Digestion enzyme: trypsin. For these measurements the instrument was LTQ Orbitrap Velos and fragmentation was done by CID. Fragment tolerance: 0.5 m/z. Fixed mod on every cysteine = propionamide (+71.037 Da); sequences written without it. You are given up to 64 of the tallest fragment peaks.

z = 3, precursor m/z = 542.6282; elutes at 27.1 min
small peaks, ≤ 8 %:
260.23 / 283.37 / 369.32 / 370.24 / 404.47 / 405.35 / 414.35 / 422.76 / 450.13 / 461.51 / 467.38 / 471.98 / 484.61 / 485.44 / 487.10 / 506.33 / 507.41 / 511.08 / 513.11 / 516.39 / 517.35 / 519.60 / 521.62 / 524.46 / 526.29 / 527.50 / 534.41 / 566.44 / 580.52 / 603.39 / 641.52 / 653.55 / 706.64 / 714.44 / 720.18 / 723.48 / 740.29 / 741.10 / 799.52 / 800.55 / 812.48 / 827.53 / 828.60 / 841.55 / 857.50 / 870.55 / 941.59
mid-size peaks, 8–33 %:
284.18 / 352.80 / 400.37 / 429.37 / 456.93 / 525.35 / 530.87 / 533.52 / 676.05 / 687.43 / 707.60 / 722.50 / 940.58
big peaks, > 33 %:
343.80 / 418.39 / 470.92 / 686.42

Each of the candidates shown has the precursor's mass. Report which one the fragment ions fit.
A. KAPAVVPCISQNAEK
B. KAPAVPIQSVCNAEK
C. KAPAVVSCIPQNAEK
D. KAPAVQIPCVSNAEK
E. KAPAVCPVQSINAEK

Candidate C.

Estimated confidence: 0.99
Interpreted peaks: b6++ (284.18), y6++ (343.80), y7++ (400.37), b8++ (414.35), b5 (467.38), b9++ (470.92), y9++ (530.87), b6 (566.44), b7 (653.55), b13++ (676.05), y6 (686.42), y6 M+1 (687.43), y7 (799.52), y7 M+1 (800.55), b8 (827.53), b8 M+1 (828.60), b9 (940.58), b9 M+1 (941.59)